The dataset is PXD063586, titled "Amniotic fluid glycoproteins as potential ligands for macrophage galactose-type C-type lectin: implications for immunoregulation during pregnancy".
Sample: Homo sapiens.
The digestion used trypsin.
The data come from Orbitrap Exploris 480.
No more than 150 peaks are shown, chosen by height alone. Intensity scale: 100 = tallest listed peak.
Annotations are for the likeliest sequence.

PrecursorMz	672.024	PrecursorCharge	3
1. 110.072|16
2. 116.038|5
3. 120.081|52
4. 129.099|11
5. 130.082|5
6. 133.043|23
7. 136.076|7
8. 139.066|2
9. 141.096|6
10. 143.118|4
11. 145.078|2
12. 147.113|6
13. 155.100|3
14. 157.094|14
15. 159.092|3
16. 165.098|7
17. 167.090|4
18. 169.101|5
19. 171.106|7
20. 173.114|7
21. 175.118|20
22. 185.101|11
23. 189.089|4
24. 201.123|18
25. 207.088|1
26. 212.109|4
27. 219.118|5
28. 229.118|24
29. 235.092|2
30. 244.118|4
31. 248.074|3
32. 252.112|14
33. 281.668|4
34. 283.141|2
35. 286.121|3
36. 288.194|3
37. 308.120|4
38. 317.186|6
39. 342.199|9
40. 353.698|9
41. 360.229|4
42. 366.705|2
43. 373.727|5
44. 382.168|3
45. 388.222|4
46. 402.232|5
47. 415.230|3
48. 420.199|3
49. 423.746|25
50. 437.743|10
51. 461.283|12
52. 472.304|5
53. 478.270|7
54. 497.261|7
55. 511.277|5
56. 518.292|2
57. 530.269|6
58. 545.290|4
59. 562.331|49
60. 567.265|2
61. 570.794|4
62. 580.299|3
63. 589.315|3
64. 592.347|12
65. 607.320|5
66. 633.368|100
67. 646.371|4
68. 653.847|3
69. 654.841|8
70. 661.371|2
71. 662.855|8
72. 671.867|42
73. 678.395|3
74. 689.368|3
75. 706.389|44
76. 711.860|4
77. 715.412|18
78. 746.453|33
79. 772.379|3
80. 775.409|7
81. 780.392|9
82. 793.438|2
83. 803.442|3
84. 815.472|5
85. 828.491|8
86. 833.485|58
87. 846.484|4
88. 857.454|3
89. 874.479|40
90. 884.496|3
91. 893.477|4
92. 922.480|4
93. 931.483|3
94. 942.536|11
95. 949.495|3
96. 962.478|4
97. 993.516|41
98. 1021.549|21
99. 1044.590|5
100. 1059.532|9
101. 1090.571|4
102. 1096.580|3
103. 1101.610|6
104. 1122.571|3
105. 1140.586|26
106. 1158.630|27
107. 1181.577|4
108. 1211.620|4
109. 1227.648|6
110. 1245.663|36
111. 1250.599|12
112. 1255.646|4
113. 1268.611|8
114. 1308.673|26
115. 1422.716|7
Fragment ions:
175.12,y1
461.28,y3
562.33,y4
281.67,y4++
633.37,y5
317.19,y5++
746.45,y6
373.73,y6++
833.49,y7
993.52,y8
497.26,y8++
1140.59,y9
570.79,y9++
1211.62,y10
1308.67,y11
654.84,y11++
1422.72,y12
711.86,y12++
780.39,y13++
893.48,y15++
229.12,b2
342.20,b3
592.35,b5
706.39,b6
353.70,b6++
803.44,b7
874.48,b8
437.74,b8++
1021.55,b9
511.28,b9++
1181.58,b10
1268.61,b11
815.47,y7-H2O
1122.57,y9-H2O
689.37,b6-NH3
857.45,b8-NH3
1250.60,b11-H2O
201.12,a2
678.40,a6
846.48,a8
283.14,NPA internal
388.22,TTK[+57.0215] internal
420.20,HNPA internal
110.07,imm(H)
120.08,imm(F)
133.04,imm(C(cam))
Proposed sequence: VELLHNPAFC[+57.0215]SLATTK[+57.0215]R, 75% / other, 25%
Measured neutral mass: 2013.050 Da